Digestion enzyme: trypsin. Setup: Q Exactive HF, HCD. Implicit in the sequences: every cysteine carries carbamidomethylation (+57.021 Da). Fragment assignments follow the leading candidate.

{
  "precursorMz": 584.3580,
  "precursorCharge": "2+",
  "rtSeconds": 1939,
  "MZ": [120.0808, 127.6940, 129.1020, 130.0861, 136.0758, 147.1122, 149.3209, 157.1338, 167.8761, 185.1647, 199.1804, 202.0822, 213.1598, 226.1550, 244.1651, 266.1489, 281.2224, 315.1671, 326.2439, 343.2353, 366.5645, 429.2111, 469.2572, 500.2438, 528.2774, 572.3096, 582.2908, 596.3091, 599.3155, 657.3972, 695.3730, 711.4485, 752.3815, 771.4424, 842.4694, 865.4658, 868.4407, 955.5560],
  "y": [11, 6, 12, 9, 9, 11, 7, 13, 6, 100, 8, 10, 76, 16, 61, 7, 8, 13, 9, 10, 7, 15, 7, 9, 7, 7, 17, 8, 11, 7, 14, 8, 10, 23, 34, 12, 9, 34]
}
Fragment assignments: 129.10: y1-H2O; 130.09: y1-NH3; 147.11: y1; 185.16: a2; 202.08: NS internal; 213.16: b2; 226.16: y2-H2O; 244.17: y2; 315.17: SNL internal; 326.24: b3; 343.24: y3; 429.21: NSNL internal; 657.40: y6; 695.37: b7-NH3; 771.44: y7; 842.47: y8; 955.56: y9
Sequence: VLLANSNLVPK
Conf.: 99%
Competing matches: none close
Modifications: none
Calculated monoisotopic mass: 1166.7023 Da
Share of listed intensity explained: 71%
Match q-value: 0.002
Measured neutral mass: 1166.701 Da
Order not fixed by the main ion series: V1-L2, S6-L8